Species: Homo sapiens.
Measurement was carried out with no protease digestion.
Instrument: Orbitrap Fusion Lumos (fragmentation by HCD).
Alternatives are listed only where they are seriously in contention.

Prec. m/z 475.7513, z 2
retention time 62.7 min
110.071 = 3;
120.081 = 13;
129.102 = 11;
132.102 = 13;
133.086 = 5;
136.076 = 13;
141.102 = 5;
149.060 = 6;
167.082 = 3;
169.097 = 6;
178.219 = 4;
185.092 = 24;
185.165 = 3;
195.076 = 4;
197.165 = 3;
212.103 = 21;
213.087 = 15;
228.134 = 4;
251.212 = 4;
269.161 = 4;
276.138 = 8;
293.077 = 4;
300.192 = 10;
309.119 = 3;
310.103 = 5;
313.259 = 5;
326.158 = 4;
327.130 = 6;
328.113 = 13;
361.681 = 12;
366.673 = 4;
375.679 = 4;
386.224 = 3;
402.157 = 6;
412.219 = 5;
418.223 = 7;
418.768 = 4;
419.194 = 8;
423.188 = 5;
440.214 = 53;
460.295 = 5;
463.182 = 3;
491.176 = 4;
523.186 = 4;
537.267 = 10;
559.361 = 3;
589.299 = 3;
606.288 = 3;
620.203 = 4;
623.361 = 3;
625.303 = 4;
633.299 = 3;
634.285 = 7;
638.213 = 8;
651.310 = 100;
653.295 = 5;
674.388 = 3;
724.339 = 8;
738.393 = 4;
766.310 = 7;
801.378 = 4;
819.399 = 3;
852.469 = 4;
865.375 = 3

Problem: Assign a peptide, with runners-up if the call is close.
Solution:
* NPDIPNPAL	0.99

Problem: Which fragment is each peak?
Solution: 132.102 = y1, 141.102 = internal PA-CO, 169.097 = internal PA, 185.092 = internal PD-CO, 195.076 = b2-NH3, 212.103 = b2, 213.087 = internal PD, 300.192 = y3, 309.119 = b3-H2O, 310.103 = b3-NH3, 327.130 = b3, 412.219 = a4, 423.188 = b4-NH3, 440.214 = b4, 537.267 = b5, 633.299 = b6-H2O, 634.285 = b6-NH3, 651.310 = b6, 819.399 = b8

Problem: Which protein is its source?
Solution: SWI/SNF-related matrix-associated actin-dependent regulator of chromatin subfamily A member 1 (SMARCA1, P28370), residues 806 to 814.

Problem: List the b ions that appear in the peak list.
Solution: b2, b3, b4, b5, b6 and b8.

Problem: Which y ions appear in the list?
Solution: y1 and y3.